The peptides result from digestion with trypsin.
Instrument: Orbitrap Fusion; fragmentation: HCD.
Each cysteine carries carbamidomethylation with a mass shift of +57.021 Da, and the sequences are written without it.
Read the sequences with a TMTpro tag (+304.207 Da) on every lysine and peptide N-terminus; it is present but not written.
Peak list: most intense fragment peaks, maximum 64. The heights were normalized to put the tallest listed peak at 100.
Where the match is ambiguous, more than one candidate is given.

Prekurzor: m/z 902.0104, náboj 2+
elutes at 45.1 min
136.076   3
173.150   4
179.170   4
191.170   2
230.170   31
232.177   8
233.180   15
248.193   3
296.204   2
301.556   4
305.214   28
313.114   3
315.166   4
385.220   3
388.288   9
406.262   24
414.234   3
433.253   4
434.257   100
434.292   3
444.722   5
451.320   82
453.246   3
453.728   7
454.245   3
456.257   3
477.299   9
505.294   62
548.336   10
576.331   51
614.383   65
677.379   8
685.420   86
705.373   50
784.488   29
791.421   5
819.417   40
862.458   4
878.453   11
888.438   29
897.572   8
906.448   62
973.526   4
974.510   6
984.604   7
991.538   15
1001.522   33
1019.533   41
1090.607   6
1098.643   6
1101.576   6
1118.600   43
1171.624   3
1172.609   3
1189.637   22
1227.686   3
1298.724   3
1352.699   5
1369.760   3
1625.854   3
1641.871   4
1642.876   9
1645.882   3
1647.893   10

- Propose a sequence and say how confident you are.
  EAAENSLVAYK, near certain, 99%

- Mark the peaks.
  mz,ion
451.32,y1
614.38,y2
685.42,y3
784.49,y4
897.57,y5
984.60,y6
1098.64,y7
1227.69,y8
1298.72,y9
1369.76,y10
434.26,b1
505.29,b2
576.33,b3
705.37,b4
819.42,b5
906.45,b6
1019.53,b7
1118.60,b8
1189.64,b9
1352.70,b10
434.29,y1-NH3
888.44,b6-H2O
1001.52,b7-H2O
1101.58,b8-NH3
1171.62,b9-H2O
1172.61,b9-NH3
406.26,a1
477.30,a2
548.34,a3
677.38,a4
791.42,a5
878.45,a6
991.54,a7
1090.61,a8
315.17,internal NSL
414.23,internal NSLV
136.08,imm Y
305.21,whole tag

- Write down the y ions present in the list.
  y1, y2, y3, y4, y5, y6, y7, y8, y9 and y10.

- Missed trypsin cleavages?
  None present.